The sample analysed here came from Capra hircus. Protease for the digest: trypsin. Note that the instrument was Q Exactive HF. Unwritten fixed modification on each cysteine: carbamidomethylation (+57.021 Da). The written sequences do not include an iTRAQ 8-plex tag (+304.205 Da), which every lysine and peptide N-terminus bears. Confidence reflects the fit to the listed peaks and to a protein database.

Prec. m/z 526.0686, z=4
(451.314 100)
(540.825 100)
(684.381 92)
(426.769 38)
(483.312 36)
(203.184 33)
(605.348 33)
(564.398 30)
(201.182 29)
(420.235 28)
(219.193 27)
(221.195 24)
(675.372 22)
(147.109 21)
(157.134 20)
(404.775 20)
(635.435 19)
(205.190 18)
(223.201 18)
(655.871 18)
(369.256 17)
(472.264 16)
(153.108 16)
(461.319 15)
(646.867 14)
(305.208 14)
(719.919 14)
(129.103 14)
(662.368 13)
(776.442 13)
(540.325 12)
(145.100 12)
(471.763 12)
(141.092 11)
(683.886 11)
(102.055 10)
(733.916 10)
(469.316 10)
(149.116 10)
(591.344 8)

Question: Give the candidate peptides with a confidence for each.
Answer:
1) DKLDETGVALK 99%

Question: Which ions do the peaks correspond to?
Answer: y1 451.314; b4++ 540.825; b7++ 684.381; b2++ 426.769; b3++ 483.312; b5++ 605.348; y2 564.398; b1 420.235; b7-H2O++ 675.372; y3 635.435; b6++ 655.871; b6-H2O++ 646.867; imm(E) 102.055; b8++ 733.916